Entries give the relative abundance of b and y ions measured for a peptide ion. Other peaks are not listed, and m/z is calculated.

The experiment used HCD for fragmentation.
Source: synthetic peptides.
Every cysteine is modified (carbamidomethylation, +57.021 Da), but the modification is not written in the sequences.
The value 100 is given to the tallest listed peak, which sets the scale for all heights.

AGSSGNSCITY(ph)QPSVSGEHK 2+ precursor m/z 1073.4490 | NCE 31
284.1717; 16% "y2"
470.2358; 4% "y4"
557.2678; 42% "y5"
656.3362; 13% "y6"
721.2570; 7% "b8"
743.3682; 5% "y7"
834.3411; 5% "b9"
840.4210; 100% "y8"
935.3887; 4% "b10"
968.4796; 12% "y9"
1009.4197; 5% "y18^2+"
1211.5093; 14% "y10"
1306.4769; 6% "b12"
1312.5569; 43% "y11"
1425.6410; 8% "y12"
1672.7036; 6% "y14"

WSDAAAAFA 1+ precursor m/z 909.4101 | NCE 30
237.1234; 41% "y2"
308.1605; 7% "y3"
389.1456; 84% "b3"
460.1827; 63% "b4"
531.2198; 81% "b5"
602.2569; 100% "b6"
673.2940; 60% "b7"
820.3624; 24% "b8"

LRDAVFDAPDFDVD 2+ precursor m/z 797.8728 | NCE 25
134.0448; 5% "y1"
233.1132; 29% "y2"
348.1401; 6% "y3"
456.2565; 6% "b4"
495.2086; 5% "y4"
555.3250; 32% "b5"
624.3064; 7% "b11^2+"
681.8199; 51% "b12^2+"
702.3933; 19% "b6"
707.2883; 40% "y6"
731.3541; 15% "b13^2+"
778.3254; 12% "y7"
817.4203; 43% "b7"
888.4574; 100% "b8"
1100.5371; 18% "b10"
1247.6055; 10% "b11"
1362.6324; 37% "b12"

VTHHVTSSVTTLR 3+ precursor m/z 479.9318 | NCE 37
175.1190; 29% "y1"
201.1234; 9% "b2"
238.1242; 3% "b4^2+"
287.6584; 3% "b5^2+"
288.2030; 11% "y2"
338.1823; 25% "b3"
381.6983; 2% "b7^2+"
389.2507; 29% "y3"
425.2143; 4% "b8^2+"
475.2412; 37% "b4"
490.2984; 100% "y4"
550.8066; 5% "y10^2+"
574.3096; 16% "b5"
589.3668; 21% "y5"
619.3360; 2% "y11^2+"
675.3573; 4% "b6"
676.3988; 19% "y6"
762.3893; 1% "b7"
763.4308; 22% "y7"
849.4213; 2% "b8"
864.4785; 20% "y8"
963.5469; 12% "y9"
1100.6058; 5% "y10"

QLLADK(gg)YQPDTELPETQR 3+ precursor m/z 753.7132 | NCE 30
175.1190; 4% "y1"
242.1499; 12% "b2"
303.1775; 1% "y2"
315.6639; 12% "y5^2+"
355.2340; 7% "b3"
372.2060; 2% "y6^2+"
404.2252; 8% "y3"
426.2711; 1% "b4"
473.7533; 1% "b7^2+"
533.2678; 4% "y4"
541.2980; 2% "b5"
593.2910; 10% "y10^2+"
630.3206; 100% "y5"
743.4046; 23% "y6"
815.4096; 2% "b13^2+"
872.4472; 14% "y7"
946.4993; 3% "b7"
952.9529; 2% "y15^2+"
973.4949; 22% "y8"
1009.4949; 1% "y16^2+"
1074.5579; 2% "b8"
1088.5219; 8% "y9"
1185.5746; 49% "y10"
1313.6332; 3% "y11"
1476.6965; 1% "y12"

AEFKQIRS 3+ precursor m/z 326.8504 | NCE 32
106.0499; 1% "y1"
201.0870; 6% "b2"
262.1510; 16% "y2"
316.1979; 11% "y5^2+"
375.2350; 36% "y3"
389.7321; 6% "y6^2+"
503.2936; 100% "y4"
631.3886; 39% "y5"

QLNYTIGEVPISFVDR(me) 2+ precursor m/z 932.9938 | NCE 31
189.1346; 15% "y1"
242.1499; 15% "b2"
304.1616; 1% "y2"
356.1928; 14% "b3"
403.2299; 2% "y3"
519.2562; 5% "b4"
550.2984; 2% "y4"
620.3038; 4% "b5"
637.3304; 6% "y5"
733.3879; 2% "b6"
750.4145; 1% "y6"
847.4672; 70% "y7"
919.4520; 2% "b8"
946.5356; 22% "y8"
1018.5204; 1% "b9"
1075.5782; 13% "y9"
1115.5731; 3% "b10"
1132.5997; 100% "y10"
1245.6837; 35% "y11"
1346.7314; 31% "y12"
1509.7948; 11% "y13"
1623.8376; 9% "y14"